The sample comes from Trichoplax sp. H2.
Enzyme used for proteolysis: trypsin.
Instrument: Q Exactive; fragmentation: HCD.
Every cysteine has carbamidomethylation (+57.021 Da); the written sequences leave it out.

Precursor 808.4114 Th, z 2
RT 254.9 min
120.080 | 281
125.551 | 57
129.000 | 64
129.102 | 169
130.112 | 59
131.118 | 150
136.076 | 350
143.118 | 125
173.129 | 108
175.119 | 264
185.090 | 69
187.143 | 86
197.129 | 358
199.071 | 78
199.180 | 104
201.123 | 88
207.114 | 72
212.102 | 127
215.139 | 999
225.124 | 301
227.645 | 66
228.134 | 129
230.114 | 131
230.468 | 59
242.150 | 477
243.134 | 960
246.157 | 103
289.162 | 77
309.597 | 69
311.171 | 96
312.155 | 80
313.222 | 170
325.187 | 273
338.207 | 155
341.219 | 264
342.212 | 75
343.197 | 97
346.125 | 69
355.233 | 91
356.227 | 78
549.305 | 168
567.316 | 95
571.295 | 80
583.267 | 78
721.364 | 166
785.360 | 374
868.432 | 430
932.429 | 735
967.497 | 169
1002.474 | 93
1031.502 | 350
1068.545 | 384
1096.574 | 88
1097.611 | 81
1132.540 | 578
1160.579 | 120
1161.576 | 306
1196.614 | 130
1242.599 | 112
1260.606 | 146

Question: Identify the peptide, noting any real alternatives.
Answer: EIIQTVFTTM[Oxidation]FNR
Chance of being right: 99%
Close rivals: none in contention

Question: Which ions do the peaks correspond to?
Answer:
| m/z | ion |
|---|---|
| 120.08 | immonium F |
| 173.13 | int TV-CO |
| 175.12 | y(1) |
| 201.12 | int TV |
| 212.10 | int QT-H2O |
| 215.14 | a(2) |
| 225.12 | b(2)-H2O |
| 230.11 | int QT |
| 242.15 | int IQ |
| 243.13 | b(2) |
| 289.16 | y(2) |
| 325.19 | int IQT-H2O |
| 338.21 | b(3)-H2O |
| 343.20 | int IQT |
| 355.23 | int IIQ |
| 567.32 | b(5)-H2O |
| 583.27 | y(4) |
| 721.36 | y(6)-CH4SO |
| 785.36 | y(6) |
| 868.43 | y(7)-CH4SO |
| 932.43 | y(7) |
| 967.50 | y(8)-CH4SO |
| 1031.50 | y(8) |
| 1068.55 | y(9)-CH4SO |
| 1132.54 | y(9) |
| 1196.61 | y(10)-CH4SO |
| 1242.60 | y(10)-H2O |
| 1260.61 | y(10) |

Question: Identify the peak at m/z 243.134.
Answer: You are looking at b(2) at m/z 243.134, which corresponds to the first 2 residues (EI), charge 1+.